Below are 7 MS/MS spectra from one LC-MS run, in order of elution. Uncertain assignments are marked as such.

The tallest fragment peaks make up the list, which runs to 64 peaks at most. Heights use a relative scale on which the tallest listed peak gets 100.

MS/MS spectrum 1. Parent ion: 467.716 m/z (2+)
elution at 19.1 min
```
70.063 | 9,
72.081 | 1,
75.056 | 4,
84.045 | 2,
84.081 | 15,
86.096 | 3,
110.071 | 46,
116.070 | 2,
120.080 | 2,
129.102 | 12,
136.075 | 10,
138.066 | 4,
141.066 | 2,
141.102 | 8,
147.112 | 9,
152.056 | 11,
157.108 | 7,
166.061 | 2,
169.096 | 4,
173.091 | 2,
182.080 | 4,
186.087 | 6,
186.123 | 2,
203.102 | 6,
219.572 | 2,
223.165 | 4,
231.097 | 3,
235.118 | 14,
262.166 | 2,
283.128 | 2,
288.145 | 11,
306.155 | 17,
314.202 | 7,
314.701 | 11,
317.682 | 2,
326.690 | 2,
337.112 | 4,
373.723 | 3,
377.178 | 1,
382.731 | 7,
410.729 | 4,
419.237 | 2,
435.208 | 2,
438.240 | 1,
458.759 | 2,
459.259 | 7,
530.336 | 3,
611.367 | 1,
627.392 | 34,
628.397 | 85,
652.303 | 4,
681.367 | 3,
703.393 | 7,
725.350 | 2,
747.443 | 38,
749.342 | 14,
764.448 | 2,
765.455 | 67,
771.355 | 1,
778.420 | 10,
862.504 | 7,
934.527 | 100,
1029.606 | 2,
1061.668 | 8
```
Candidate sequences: no reliable match
Observed mass: 933.417 Da

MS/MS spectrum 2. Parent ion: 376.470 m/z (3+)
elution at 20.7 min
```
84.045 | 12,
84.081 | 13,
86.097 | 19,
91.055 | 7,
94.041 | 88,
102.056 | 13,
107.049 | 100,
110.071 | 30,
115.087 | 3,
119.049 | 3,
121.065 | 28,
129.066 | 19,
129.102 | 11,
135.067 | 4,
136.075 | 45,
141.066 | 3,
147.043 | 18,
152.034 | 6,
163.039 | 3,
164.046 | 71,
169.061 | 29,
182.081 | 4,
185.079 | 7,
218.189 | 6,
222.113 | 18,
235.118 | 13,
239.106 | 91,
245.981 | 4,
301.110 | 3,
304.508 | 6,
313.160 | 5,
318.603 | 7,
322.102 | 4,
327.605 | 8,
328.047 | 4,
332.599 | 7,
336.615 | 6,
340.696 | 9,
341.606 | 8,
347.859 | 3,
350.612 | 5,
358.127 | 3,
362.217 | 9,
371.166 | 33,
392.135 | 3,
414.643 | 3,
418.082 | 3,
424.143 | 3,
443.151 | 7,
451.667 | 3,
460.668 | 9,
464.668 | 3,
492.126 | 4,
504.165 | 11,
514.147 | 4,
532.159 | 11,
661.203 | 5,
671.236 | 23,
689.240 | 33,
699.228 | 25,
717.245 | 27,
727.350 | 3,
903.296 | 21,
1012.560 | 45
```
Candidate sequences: no peptide assigned
Observed mass: 1126.388 Da

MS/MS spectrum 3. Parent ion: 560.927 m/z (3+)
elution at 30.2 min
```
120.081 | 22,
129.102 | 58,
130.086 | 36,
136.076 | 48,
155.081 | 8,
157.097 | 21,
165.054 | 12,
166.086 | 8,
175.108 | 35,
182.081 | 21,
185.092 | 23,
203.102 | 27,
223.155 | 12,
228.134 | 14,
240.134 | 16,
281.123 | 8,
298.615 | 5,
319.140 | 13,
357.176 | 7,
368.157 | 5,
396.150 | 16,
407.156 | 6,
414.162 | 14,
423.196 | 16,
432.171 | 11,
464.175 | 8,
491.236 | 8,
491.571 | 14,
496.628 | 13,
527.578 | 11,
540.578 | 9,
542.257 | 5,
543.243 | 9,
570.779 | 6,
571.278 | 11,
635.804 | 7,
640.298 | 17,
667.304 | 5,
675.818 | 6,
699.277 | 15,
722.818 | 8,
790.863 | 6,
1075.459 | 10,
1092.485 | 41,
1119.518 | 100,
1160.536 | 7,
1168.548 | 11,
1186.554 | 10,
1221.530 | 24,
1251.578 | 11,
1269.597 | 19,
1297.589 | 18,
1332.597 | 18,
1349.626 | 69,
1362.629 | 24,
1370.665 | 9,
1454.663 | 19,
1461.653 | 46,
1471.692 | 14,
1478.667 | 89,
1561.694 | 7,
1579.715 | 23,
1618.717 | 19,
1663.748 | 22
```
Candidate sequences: none found
Observed mass: 1679.759 Da

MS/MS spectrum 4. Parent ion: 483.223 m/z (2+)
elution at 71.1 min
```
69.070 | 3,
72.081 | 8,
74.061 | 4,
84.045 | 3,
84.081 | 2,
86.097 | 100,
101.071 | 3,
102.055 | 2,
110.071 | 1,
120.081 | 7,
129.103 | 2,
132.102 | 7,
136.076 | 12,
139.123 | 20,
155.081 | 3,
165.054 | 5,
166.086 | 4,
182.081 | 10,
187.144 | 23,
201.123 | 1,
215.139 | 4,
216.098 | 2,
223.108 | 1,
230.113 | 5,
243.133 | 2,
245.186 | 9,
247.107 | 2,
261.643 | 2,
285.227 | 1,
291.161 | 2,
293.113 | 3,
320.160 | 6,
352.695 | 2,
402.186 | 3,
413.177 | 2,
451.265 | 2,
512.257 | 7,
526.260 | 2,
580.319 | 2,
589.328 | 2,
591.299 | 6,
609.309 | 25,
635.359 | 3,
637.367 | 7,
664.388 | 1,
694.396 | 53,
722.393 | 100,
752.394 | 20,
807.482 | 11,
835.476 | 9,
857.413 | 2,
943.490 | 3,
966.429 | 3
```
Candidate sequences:
1) TQMPSTPGF (low, 45%)
Observed mass: 964.431 Da
Peaks accounted for: 74.061 [a1] | 84.045 [immonium Q-NH3] | 101.071 [immonium Q] | 120.081 [immonium F] | 166.086 [y1] | 223.108 [y2] | 230.113 [b2] | 320.160 [y3]

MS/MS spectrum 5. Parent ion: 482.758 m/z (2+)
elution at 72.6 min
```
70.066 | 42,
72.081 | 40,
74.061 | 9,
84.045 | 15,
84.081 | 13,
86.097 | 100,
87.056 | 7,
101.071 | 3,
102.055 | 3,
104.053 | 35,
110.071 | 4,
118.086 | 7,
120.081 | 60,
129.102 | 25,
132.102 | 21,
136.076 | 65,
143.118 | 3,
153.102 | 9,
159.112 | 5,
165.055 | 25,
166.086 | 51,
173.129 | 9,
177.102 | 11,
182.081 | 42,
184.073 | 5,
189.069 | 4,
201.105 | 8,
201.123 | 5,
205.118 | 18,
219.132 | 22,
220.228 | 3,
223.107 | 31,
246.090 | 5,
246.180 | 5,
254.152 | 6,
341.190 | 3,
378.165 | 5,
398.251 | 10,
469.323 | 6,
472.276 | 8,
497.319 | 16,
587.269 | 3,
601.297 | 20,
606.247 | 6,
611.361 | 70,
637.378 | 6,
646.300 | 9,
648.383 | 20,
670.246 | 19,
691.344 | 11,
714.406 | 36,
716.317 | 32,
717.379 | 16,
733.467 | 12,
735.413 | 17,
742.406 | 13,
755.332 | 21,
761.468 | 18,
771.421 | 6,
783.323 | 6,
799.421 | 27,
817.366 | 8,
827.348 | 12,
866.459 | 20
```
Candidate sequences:
1) RQLVNMGF (medium, 80%)
Observed mass: 963.501 Da
Peaks accounted for: 72.081 [immonium V] | 84.045 [immonium Q-NH3] | 86.097 [immonium L/I] | 87.056 [immonium N] | 101.071 [immonium Q] | 104.053 [immonium M] | 120.081 [immonium F] | 166.086 [y1] | 223.107 [y2] | 398.251 [b3] | 469.323 [a4] | 497.319 [b4] | 611.361 [b5] | 714.406 [a6] | 742.406 [b6] | 799.421 [b7]

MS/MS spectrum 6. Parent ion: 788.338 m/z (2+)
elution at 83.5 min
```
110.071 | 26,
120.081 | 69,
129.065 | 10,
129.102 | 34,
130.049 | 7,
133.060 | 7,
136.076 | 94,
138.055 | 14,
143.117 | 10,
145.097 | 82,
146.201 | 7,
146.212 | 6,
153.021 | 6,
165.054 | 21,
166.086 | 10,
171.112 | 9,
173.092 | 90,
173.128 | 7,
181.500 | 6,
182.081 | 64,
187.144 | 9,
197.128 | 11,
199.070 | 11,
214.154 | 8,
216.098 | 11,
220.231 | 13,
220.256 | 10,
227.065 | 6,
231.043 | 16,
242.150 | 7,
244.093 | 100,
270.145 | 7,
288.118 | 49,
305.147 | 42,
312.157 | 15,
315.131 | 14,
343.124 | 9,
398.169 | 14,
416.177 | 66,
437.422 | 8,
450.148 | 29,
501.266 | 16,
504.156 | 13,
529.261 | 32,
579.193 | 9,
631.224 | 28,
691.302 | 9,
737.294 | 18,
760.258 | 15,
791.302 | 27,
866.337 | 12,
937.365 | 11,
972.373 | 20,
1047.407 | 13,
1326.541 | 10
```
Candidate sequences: no peptide assigned
Observed mass: 1574.661 Da

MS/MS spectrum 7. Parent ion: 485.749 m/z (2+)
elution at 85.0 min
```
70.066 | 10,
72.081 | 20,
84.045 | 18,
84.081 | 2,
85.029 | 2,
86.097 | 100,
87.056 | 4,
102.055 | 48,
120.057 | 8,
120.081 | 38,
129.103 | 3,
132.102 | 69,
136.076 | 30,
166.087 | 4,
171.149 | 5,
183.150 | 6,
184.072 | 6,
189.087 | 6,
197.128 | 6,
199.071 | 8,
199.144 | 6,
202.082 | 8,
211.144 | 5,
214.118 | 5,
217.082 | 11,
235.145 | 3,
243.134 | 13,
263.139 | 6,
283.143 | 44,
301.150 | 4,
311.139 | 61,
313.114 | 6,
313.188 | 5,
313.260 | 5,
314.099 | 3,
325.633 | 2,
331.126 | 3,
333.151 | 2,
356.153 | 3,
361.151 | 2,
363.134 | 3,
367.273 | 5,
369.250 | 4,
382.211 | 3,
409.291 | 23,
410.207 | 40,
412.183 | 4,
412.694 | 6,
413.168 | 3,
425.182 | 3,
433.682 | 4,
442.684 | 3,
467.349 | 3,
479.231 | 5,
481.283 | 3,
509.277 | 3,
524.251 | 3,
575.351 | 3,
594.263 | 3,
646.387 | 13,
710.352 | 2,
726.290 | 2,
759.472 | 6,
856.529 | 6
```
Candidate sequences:
1) FYVVNSEL (medium, 75%)
Observed mass: 969.483 Da
Peaks accounted for: 72.081 [immonium V] | 84.045 [immonium E-H2O] | 86.097 [immonium L/I] | 87.056 [immonium N] | 102.055 [immonium E] | 120.081 [immonium F] | 132.102 [y1] | 136.076 [immonium Y] | 171.149 [int. VV-CO] | 184.072 [int. NS-H2O] | 189.087 [int. SE-CO] | 199.071 [int. SE-H2O] | 199.144 [int. VV] | 202.082 [int. NS] | 214.118 [int. VN] | 217.082 [int. SE] | 235.145 [int. YV-CO] | 243.134 [y2-H2O] | 263.139 [int. YV] | 283.143 [a2] | 301.150 [int. VNS] | 311.139 [b2] | 313.114 [int. NSE-H2O] | 313.188 [int. VVN] | 331.126 [int. NSE] | 382.211 [a3] | 410.207 [b3] | 481.283 [a4] | 509.277 [b4] | 710.352 [b6]

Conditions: This sample is of Homo sapiens origin. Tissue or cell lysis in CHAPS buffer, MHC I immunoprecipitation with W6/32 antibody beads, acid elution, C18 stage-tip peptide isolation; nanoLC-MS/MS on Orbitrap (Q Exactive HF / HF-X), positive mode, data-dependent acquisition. The sample: extract: MHC class I immunoprecipitated peptides. Digestion enzyme: none used.